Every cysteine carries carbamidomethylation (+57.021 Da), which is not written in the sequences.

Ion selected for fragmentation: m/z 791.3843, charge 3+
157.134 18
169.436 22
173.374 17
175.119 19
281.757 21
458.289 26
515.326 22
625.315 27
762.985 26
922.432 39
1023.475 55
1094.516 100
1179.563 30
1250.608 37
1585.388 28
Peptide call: VM[Oxidation]IHQPSGGAQGVATDM[Dioxidation]EINLR (35%)
Observed mass: 2371.131 Da
Peak identities: 175.119 y1+ | 515.326 y4+ | 625.315 b5+ | 922.432 y7+ | 1023.475 y8+ | 1094.516 y9+ | 1179.563 b12+ | 1250.608 y11+

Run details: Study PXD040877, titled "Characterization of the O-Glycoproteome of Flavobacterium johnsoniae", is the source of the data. Sample source (organism): Flavobacterium johnsoniae UW101. Sample conditions: strain: UW101; extract: SDS-PAGE gel bands, trypsin digest. The protease used was trypsin. MS instrument: Orbitrap Fusion Lumos.